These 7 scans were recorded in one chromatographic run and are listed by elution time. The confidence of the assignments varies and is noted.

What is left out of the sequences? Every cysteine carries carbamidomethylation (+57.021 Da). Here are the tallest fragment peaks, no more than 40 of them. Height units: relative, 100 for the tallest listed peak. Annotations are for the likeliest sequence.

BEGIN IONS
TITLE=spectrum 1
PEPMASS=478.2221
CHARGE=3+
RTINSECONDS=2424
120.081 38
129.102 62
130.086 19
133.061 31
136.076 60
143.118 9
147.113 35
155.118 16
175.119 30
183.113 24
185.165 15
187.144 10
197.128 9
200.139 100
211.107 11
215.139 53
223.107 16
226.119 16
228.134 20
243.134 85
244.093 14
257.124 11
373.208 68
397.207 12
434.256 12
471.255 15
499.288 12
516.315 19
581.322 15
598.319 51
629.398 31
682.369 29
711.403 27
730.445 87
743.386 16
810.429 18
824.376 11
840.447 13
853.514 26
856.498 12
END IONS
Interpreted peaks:
175.12: y1+ +R
434.26: y3+ +MK
581.32: y4+ +F
682.37: y5+ +T
810.43: y6+ +Q
244.09: b2+ +DQ
397.21: y6-NH3++
120.08: F immonium
136.08: Y immonium
ID: DQESYQTFMKR, 0.99

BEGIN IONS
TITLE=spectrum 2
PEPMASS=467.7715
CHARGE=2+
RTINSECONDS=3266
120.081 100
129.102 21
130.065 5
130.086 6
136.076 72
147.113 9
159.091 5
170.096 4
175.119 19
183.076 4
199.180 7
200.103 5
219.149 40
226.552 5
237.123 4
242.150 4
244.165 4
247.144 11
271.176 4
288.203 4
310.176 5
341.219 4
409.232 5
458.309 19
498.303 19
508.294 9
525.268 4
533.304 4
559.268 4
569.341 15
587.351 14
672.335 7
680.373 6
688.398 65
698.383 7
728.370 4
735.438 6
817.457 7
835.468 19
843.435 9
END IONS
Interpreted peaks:
147.11: y1+ +K
735.44: y7+
200.10: b2+ +AQ
129.10: y1-H2O+
130.09: y1-NH3+
533.30: y5-H2O+
183.08: b2-NH3+
242.15: internal ALG
120.08: F immonium
ID: AQALGFSIK, 0.90

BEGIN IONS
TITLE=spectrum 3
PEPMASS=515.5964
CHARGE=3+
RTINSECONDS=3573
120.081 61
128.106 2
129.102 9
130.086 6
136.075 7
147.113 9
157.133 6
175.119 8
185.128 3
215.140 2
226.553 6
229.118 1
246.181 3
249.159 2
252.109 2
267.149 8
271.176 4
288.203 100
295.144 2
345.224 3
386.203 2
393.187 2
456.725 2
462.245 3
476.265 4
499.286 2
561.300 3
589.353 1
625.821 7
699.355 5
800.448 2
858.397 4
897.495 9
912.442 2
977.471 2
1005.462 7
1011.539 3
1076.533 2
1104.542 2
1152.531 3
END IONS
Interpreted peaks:
147.11: y1+ +K
246.18: y2+ +V
561.30: y9++
625.82: y10++ +E
699.36: y11++ +F
295.14: b2+ +FF
1152.53: b9+
129.10: y1-H2O+
130.09: y1-NH3+
267.15: a2+
120.08: F immonium
ID: FFEIRNESEFVK, 0.99

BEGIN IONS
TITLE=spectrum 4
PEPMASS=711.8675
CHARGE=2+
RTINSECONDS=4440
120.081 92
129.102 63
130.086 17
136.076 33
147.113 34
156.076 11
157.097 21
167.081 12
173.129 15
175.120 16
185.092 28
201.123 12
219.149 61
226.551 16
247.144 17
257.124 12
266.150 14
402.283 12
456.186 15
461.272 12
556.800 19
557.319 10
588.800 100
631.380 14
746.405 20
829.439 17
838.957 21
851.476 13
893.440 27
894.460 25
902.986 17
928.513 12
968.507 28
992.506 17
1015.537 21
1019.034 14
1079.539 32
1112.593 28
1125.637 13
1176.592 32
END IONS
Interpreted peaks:
147.11: y1+ +K
461.27: y4+ +NSI
631.38: y6+ +AV
746.41: y7+ +D
893.44: y8+ +M[Oxidation]
992.51: y9+ +V
1079.54: y10+ +S
1176.59: y11+ +P
588.80: y11++
247.14: b2+ +VF
129.10: y1-H2O+
130.09: y1-NH3+
829.44: y8-CH4SO+
928.51: y9-CH4SO+
1015.54: y10-CH4SO+
1112.59: y11-CH4SO+
556.80: y11-CH4SO++
219.15: a2+
157.10: internal PS-CO
167.08: internal PS-H2O
173.13: internal SI-CO
185.09: internal PS
201.12: internal SI
120.08: F immonium
ID: VFPSVM[Oxidation]DAVNSIK, 0.99

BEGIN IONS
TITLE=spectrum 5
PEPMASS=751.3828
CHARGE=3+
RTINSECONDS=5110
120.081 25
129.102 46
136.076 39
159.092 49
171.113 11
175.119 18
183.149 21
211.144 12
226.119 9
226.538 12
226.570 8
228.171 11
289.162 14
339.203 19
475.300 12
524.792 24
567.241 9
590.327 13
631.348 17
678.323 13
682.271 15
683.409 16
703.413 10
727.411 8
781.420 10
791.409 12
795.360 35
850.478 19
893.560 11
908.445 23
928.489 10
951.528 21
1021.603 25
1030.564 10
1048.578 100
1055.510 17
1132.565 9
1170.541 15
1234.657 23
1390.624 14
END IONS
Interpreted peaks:
175.12: y1+ +R
678.32: y5+
791.41: y6+ +I
631.35: b5+
727.41: y6-CH4SO+
136.08: Y immonium
ID: M[Oxidation]KELIPQAYEELIQIM[Oxidation]DR, 0.60 or other, 0.40
Probable co-eluting peptide: IGYDFIIDYDNR/2 at m/z 752.36, with b2+ 171.11, y2+ 289.16, y6+ 795.36, y7+ 908.45, y8+ 1055.51, y9+ 1170.54, y11+ 1390.62

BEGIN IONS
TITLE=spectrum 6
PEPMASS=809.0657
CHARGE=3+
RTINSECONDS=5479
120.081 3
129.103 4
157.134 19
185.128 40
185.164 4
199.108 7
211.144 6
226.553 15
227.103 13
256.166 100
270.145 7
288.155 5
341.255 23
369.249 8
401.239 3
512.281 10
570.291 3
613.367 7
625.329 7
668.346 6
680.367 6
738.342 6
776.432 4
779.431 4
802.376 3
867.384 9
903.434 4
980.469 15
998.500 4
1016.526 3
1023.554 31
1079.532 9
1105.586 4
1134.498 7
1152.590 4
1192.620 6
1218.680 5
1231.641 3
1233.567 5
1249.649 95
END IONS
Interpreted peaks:
738.34: y6+
867.38: y7+ +E
980.47: y8+ +L
1079.53: y9+ +V
1192.62: y10+ +L
1134.50: b12+
1233.57: b13+ +V
120.08: F immonium
ID: GRDGFVMGEGAGVLVLESEEFAR, 0.90
Probable co-eluting peptide: IAAIPEPFVTMTLSK/2 at m/z 809.45, with b2+ 185.13, b3+ 256.17, b4+ 369.25, y6+ 680.37, y7+ 779.43, y9+ 1023.55, y10+ 1152.59, y11+ 1249.65

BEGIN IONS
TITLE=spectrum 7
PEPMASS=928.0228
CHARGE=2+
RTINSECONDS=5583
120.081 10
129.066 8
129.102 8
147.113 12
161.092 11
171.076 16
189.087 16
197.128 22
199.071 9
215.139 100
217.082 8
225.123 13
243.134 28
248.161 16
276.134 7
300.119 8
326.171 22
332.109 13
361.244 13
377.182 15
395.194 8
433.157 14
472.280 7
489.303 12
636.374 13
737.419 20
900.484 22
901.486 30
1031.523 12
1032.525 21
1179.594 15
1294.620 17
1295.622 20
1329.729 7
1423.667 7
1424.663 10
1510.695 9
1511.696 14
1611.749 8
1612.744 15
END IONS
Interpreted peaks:
1329.73: y12+
ID: IVALEGWNGVTVINTIR, 0.60 or other, 0.40
Probable co-eluting peptide: EITSEDFMYTFQLTK/2 at m/z 926.93, with y1+ 147.11, b2+ 243.13, y2+ 248.16, y3+ 361.24, y4+ 489.30, y5+ 636.37, y6+ 737.42, y7+ 900.48, y8+ 1031.52

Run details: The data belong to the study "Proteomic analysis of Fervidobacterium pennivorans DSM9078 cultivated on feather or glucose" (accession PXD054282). Derived from Fervidobacterium pennivorans DSM 9078. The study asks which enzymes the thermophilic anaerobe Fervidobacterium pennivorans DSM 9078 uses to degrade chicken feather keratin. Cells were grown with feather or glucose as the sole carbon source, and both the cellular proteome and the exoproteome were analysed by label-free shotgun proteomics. The sample: strain: DSM 9078; genome: CP003260. The digest was prepared with trypsin. Spectrometer: Orbitrap Exploris 480.